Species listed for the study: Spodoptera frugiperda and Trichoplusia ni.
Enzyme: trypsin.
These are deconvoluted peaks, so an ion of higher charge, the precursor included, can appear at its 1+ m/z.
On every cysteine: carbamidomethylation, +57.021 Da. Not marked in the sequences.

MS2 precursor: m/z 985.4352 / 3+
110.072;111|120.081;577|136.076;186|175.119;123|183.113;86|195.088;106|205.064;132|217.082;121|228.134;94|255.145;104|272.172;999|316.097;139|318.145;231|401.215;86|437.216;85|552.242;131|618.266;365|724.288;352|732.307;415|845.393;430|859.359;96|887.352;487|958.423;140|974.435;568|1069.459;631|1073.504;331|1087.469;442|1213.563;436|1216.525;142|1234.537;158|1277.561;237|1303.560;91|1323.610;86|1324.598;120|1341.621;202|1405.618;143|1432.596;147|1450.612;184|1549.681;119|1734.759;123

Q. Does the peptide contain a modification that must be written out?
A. Yes, the following: oxidation on M17.

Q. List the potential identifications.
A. HGLEDGDYVTFSEVQGM[Oxidation]VELNGCEPR [very strong]

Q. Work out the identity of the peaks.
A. {"272.172": "y2", "1069.459": "b10-H2O", "120.081": "Imm-F", "974.435": "y8", "887.352": "b8", "1087.469": "b10", "1213.563": "y11-CH4SO", "845.393": "y7", "732.307": "y6", "618.266": "y5", "724.288": "b7", "1073.504": "y9", "1277.561": "y11", "1341.621": "y12-CH4SO", "136.076": "Imm-Y", "1450.612": "b13", "1234.537": "b11", "1432.596": "b13-H2O", "1405.618": "y12", "1216.525": "b11-H2O", "205.064": "int(GM[Oxidation])", "552.242": "b5", "175.119": "y1", "1734.759": "b16", "217.082": "int(SE)", "1549.681": "b14", "110.072": "Imm-H", "195.088": "b2", "255.145": "y2-NH3", "859.359": "a8", "228.134": "int(VQ)", "1303.560": "b12-H2O", "401.215": "y3", "437.216": "b4"}